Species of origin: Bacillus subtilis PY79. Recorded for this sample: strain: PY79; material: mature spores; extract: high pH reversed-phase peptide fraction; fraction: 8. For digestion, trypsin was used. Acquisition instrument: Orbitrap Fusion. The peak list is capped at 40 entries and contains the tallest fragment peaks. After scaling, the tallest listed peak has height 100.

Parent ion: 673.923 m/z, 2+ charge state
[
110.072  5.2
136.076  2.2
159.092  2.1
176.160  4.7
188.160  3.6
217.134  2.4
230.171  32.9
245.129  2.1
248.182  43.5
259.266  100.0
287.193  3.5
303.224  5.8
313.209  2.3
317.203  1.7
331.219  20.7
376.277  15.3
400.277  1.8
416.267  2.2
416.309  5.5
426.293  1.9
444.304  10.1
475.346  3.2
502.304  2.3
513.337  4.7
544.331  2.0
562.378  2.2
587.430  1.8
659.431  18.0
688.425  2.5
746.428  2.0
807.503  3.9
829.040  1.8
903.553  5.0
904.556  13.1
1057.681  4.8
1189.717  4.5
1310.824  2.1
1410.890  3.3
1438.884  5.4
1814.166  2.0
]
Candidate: [TMT6plex]-TIPFPSVK[TMT6plex] (confidence 99%)
Calculated mass: 1345.8375 Da
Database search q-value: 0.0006
Precursor neutral mass: 1345.831 Da
Matched peaks: 230.171 -> tag ion, 331.219 -> b(1), 659.431 -> y(4), 376.277 -> y(1), 444.304 -> b(2), 303.224 -> a(1), 416.309 -> a(2), 903.553 -> y(6), 475.346 -> y(2), 688.425 -> b(4), 562.378 -> y(3), 426.293 -> b(2)-H2O